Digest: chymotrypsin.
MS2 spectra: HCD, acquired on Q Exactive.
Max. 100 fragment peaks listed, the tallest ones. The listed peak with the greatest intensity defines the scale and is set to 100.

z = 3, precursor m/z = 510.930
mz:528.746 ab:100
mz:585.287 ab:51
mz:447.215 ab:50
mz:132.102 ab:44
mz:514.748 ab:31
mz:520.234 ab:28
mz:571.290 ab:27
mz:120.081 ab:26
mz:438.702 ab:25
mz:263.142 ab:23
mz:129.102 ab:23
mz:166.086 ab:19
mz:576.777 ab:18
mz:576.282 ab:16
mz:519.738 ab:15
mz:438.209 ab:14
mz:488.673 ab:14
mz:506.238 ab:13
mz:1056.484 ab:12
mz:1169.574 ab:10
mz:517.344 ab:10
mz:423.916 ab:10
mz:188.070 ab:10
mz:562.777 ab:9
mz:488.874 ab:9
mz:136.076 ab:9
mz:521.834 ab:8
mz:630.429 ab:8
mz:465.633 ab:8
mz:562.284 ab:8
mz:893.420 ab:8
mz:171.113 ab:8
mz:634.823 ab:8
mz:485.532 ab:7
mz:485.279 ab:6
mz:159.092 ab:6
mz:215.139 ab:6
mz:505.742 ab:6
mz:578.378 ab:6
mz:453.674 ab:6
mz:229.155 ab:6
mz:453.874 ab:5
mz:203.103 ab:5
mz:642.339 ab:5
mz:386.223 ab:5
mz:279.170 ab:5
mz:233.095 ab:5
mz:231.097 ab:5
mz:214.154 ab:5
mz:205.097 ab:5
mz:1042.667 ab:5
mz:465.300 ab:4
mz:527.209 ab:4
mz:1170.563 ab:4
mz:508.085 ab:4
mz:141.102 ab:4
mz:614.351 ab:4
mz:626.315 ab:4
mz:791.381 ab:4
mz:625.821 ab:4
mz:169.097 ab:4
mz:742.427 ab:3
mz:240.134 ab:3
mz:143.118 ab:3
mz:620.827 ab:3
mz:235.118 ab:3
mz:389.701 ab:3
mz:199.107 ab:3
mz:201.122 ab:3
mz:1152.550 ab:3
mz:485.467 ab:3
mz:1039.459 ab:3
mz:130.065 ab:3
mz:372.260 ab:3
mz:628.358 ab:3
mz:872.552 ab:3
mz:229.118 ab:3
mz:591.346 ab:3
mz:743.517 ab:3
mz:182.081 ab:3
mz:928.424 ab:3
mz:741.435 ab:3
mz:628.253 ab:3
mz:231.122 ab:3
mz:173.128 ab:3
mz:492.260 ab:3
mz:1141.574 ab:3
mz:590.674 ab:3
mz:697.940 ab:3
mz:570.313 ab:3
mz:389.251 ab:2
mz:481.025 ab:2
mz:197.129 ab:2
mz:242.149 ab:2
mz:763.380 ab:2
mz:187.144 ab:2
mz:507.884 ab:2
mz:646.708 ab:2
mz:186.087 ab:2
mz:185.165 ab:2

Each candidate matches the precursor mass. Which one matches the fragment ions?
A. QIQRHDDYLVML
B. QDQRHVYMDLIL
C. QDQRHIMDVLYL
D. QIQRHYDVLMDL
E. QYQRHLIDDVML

Candidate A, QIQRHDDYLVML. b and y ions matched to peaks: 11 for A, 1 for B, 2 for C, 2 for D and 6 for E.

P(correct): 0.99
Fragment matches: 132.102 = y1; 136.076 = immonium Y; 214.154 = a2; 242.149 = b2; 263.142 = y2; 389.701 = b6^2; 438.209 = b7-H2O^2; 438.702 = b7-NH3^2; 447.215 = b7^2; 519.738 = b8-H2O^2; 520.234 = b8-NH3^2; 528.746 = b8^2; 576.282 = b9-H2O^2; 576.777 = b9-NH3^2; 585.287 = b9^2; 625.821 = b10-H2O^2; 626.315 = b10-NH3^2; 634.823 = b10^2; 893.420 = b7; 1039.459 = b8-NH3; 1056.484 = b8; 1141.574 = a9; 1152.550 = b9-NH3; 1169.574 = b9
Further peaks fit a co-eluting peptide: TPANEDQKIGIEIIKRTL (4+, m/z 510.54): 199.107 = b2; 389.251 = y3; 517.344 = y4; 628.253 = b6; 630.429 = y5; 743.517 = y6; 872.552 = y7; 1042.667 = y9